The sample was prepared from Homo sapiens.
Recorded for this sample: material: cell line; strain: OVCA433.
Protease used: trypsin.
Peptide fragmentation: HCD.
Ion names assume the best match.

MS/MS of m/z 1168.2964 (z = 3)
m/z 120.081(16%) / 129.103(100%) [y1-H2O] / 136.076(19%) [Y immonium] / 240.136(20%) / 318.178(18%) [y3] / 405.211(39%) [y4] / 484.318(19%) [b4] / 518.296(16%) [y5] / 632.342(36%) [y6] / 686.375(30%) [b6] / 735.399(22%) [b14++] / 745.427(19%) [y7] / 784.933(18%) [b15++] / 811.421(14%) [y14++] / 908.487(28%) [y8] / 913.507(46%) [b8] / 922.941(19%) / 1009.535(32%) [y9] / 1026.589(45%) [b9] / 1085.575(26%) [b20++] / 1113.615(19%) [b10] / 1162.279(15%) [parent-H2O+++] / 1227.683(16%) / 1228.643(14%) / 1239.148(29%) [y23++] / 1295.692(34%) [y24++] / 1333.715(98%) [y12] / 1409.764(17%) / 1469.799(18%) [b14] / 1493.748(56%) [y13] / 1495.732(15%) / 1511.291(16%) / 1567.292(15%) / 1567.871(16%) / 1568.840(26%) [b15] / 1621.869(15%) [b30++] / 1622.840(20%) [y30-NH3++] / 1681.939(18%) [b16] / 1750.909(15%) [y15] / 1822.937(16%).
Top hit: KLELSDNIISGGLEVLAEKC[Carbamidomethyl]PNLTYLNLSGNK
Est. probability: 99%
Modified residues: carbamidomethylation on C20; Formula: C153H256N40O51S; Error: +8.1 ppm; Matched intensity: 83%; From protein: Acidic leucine-rich nuclear phosphoprotein 32 family member E (ANP32E, Q9BTT0); Protein positions: 68-99; Species: Homo sapiens; Residues whose order the peaks leave open: K1-L4, S5-D6, N7-I8, G11-E14, P21-L23, N31-K32